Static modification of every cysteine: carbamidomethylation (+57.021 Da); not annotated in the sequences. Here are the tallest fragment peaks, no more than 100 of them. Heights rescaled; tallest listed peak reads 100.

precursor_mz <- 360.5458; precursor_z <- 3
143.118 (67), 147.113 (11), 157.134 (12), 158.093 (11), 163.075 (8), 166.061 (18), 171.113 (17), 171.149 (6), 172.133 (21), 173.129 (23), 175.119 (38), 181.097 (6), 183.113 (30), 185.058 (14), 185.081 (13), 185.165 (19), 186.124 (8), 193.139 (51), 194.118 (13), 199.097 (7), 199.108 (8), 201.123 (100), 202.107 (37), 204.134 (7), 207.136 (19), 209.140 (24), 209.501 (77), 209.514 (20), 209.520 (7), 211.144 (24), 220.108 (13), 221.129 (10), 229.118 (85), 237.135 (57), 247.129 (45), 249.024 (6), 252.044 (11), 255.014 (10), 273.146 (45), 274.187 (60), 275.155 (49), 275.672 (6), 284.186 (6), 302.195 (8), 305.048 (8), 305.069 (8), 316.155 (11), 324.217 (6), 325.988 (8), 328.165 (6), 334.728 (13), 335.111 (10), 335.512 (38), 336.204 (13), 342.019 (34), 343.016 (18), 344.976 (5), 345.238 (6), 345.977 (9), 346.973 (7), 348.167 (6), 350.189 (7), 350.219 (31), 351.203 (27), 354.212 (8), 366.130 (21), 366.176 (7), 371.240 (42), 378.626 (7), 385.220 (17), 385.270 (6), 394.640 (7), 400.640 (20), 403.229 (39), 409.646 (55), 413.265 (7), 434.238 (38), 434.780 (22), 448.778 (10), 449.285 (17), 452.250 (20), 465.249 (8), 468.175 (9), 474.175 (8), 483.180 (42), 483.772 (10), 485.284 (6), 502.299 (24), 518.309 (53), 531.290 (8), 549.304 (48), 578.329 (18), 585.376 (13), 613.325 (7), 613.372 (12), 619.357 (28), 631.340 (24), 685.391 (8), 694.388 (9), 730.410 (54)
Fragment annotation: 175.119 y1; 274.187 y2; 403.229 y3; 502.299 y4; 631.340 y5; 730.410 y6; 434.238 y7++; 483.772 y8++; 350.219 b3; 449.285 b4; 578.329 b5; 158.093 y1-NH3; 385.220 y3-H2O; 613.325 y5-H2O; 185.165 a2
Peptide: LVHVEVEVR 99%
Taxon: Mus musculus
Precursor neutral mass: 1078.616 Da
Order not shown by the fragments: none

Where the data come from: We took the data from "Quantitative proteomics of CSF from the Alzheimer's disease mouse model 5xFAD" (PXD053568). Source species: Mus musculus. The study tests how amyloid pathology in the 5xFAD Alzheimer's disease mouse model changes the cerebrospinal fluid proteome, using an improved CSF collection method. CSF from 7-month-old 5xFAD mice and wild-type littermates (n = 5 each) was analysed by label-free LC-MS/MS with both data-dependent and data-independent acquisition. The sample: material: cerebrospinal fluid. Cleaved with trypsin. The fragmentation method was HCD, and the measurements were made on Q Exactive HF.